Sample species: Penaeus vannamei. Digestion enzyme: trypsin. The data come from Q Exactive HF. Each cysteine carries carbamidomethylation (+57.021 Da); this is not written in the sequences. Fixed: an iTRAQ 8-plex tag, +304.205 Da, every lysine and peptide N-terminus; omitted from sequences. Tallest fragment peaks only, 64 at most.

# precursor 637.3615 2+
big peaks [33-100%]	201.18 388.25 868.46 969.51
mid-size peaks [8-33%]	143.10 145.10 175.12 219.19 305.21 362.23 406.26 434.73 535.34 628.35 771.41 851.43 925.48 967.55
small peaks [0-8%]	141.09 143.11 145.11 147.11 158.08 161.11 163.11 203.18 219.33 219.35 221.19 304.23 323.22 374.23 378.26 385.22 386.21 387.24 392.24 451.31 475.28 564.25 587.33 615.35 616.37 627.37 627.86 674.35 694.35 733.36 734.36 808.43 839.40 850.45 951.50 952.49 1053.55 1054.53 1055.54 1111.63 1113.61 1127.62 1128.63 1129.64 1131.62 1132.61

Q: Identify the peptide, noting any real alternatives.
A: TPPSGQNIR
P(correct): 0.99

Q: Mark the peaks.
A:
175.12: y(1)
378.26: a(1)
385.22: y(3)-NH3
386.21: y(7)++
406.26: b(1)
434.73: y(8)++
587.33: y(5)
628.35: precursor-H2O++
674.35: y(6)
771.41: y(7)
850.45: y(8)-H2O
851.43: y(8)-NH3
868.46: y(8)
969.51: b(7)-NH3

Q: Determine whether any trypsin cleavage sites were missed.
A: Missed sites: 0.

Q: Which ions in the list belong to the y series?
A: y1, y5, y6, y7 and y8.